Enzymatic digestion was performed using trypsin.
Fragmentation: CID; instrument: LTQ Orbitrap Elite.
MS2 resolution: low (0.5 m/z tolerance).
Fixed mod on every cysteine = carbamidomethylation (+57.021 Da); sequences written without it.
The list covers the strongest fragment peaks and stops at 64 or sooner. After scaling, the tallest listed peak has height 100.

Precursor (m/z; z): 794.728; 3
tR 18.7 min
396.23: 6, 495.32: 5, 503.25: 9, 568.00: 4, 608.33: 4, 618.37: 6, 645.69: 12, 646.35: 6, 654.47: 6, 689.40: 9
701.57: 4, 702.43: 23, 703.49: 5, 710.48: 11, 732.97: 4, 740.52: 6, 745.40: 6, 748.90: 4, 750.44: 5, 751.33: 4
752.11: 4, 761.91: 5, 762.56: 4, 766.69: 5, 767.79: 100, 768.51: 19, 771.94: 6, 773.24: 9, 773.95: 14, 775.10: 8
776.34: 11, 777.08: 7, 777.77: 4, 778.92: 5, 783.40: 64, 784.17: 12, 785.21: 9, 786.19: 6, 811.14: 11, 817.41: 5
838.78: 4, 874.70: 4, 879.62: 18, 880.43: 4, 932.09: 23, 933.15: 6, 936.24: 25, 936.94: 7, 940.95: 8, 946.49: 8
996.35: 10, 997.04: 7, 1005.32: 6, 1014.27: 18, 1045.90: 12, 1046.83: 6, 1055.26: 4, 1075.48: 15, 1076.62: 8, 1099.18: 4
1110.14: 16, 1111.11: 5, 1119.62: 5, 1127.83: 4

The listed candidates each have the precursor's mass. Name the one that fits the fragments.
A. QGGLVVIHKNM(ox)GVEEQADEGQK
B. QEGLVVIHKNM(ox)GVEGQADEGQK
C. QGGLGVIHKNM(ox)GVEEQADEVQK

QGGLGVIHKNM(ox)GVEEQADEVQK, choice C.

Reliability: 0.99
Fragment annotation: 783.40 [b15++], 936.24 [y16++], 879.62 [y15++], 1014.27 [y18++], 1075.48 [y9+], 811.14 [y14++], 503.25 [y4+], 689.40 [y6+], 940.95 [b18++], 1076.62 [y9+ 13C], 946.49 [y8+], 396.23 [b5-NH3+], 618.37 [y5+], 745.40 [b8-NH3+], 654.47 [b13++], 817.41 [y7+], 1099.18 [y20++], 762.56 [b8+]